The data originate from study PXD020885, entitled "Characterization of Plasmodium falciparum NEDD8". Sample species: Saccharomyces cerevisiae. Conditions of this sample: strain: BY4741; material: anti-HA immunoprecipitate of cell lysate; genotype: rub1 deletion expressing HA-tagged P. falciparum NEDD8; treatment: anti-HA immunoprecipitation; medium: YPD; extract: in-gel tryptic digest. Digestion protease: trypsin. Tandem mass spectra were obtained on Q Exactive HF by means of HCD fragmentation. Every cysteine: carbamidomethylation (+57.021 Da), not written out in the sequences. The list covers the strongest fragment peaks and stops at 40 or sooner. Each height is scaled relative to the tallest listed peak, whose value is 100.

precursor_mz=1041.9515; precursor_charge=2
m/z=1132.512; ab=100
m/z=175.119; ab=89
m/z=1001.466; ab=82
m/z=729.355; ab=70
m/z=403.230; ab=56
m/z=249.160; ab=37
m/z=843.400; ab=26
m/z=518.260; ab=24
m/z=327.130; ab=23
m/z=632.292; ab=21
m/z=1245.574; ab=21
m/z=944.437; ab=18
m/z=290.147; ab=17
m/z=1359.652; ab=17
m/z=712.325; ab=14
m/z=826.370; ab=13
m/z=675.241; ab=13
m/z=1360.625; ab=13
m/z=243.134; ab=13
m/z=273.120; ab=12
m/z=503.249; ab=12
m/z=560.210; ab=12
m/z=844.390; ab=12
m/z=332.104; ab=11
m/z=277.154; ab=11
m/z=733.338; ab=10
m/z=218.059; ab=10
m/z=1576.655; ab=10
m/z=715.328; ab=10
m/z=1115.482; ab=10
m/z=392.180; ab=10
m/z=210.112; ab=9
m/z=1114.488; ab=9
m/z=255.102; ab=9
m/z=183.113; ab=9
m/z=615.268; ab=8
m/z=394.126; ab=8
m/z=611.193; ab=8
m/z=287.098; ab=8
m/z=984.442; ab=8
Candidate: LYDN(+0.98)GCNIMGTNPNDIDR
Match confidence: 0.60
Close rivals: LYDNGCN(+0.98)IMGTNPNDIDR (confidence 0.20); LYDNGCNIMGTNPNDIDR picked at isotope +1 (confidence 0.20)
Protein match: Carbamoyl phosphate synthase arginine-specific large chain (CPA2, P03965)
Protein's organism: Saccharomyces cerevisiae
Neutral mass: 2081.888 Da
Peaks accounted for under the best match: {"y1": 175.119, "y2": 290.147, "y3": 403.230, "y4": 518.260, "y5": 632.292, "y6": 729.355, "y7": 843.400, "y8": 944.437, "y9": 1001.466, "y10": 1132.512, "y11": 1245.574, "y12": 1359.652, "y14": 1576.655, "b2": 277.154, "b3": 392.180, "y2-NH3": 273.120, "y5-NH3": 615.268, "y6-NH3": 712.325, "y7-NH3": 826.370, "y9-NH3": 984.442, "y10-H2O": 1114.488, "y10-NH3": 1115.482, "a2": 249.160, "internal-GC": 218.059, "internal-PND": 327.130, "internal-GCN": 332.104, "internal-YDN(+0.98)": 394.126}